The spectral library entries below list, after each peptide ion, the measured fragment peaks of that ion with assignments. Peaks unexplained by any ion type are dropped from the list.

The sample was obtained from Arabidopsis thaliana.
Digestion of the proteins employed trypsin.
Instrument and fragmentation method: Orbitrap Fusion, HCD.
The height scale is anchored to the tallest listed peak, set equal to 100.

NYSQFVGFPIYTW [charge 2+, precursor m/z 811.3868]
-----
(120.081, 34%) imm F
(136.075, 64%) imm Y
(159.092, 12%) imm W
(183.149, 56%) PI-CO internal
(205.097, 74%) y1+
(211.144, 49%) PI internal
(216.096, 11%) SQ internal
(237.124, 27%) YT-CO internal
(250.118, 51%) a2+
(265.118, 42%) YT internal
(278.114, 33%) b2+
(288.137, 10%) y2-H2O+
(306.145, 100%) y2+
(347.137, 14%) b3-H2O+
(363.169, 12%) SQF internal
(374.204, 20%) PIY internal
(415.235, 10%) GFPI internal
(451.198, 15%) y3-H2O+
(469.203, 10%) y3+
(475.190, 13%) b4-H2O+
(640.278, 13%) b5+
(661.333, 18%) y5-H2O+
(679.344, 46%) y5+
(739.334, 18%) b6+
(926.417, 15%) b8-NH3+
-----
Confidence: near certain, 99%

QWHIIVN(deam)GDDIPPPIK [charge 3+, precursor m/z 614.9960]
-----
(110.071, 3%) imm H
(147.112, 5%) y1+
(173.055, 3%) N(deam)G internal
(183.149, 4%) IP-CO internal
(195.112, 4%) PP internal
(211.144, 3%) IP internal
(251.149, 4%) HI internal
(276.181, 17%) y5++
(288.082, 8%) N(deam)GD internal
(357.249, 16%) y3+
(403.109, 11%) N(deam)GDD internal
(405.249, 6%) IPPP internal
(434.192, 7%) b3-H2O+
(435.178, 11%) b3-NH3+
(436.292, 3%) y4-H2O+
(452.203, 18%) b3+
(454.302, 47%) y4+
(547.277, 8%) b4-H2O+
(548.264, 15%) b4-NH3+
(551.354, 100%) y5+
(565.287, 16%) b4+
(660.360, 5%) b5-H2O+
(661.347, 13%) b5-NH3+
(664.438, 5%) y6+
(678.370, 14%) b5+
(759.426, 3%) b6-H2O+
(760.415, 7%) b6-NH3+
(777.439, 10%) b6+
(779.461, 4%) y7+
(1066.537, 6%) y10+
(1161.530, 7%) b10-H2O+
(1162.523, 11%) b10-NH3+
(1179.539, 11%) b10+
-----
Confidence: very likely, 95%

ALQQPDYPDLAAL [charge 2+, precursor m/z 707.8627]
-----
(101.070, 28%) imm Q
(132.102, 53%) y1+
(136.075, 82%) imm Y
(157.133, 37%) a2+
(185.128, 36%) b2+
(203.139, 78%) y2+
(313.187, 41%) b3+
(326.171, 42%) PDL internal
(376.151, 38%) PDY internal
(441.246, 48%) b4+
(468.245, 25%) PDLAA internal
(588.230, 86%) PDYPD internal
(599.340, 26%) y6+
(701.314, 22%) PDYPDL internal
(816.387, 91%) b7+
(1028.467, 100%) b9+
(1141.549, 25%) b10+
-----
Confidence: near certain, 99%

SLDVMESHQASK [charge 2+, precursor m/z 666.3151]
-----
(129.102, 7%) y1-H2O+
(173.128, 100%) a2+
(187.107, 15%) DV-CO internal
(201.123, 47%) b2+
(215.102, 9%) DV internal
(234.145, 10%) y2+
(305.181, 12%) y3+
(316.151, 89%) b3+
(387.225, 13%) a4+
(415.223, 17%) b4+
(416.214, 10%) y4-NH3+
(459.214, 13%) y8++
(482.197, 8%) ESHQ internal
(508.742, 12%) y9++
(566.262, 14%) y10++
(570.300, 11%) y5+
(657.331, 33%) y6+
(768.362, 8%) y7-H2O+
(786.374, 41%) y7+
(917.415, 83%) y8+
(1016.480, 28%) y9+
(1131.511, 45%) y10+
-----
Confidence: near certain, 99%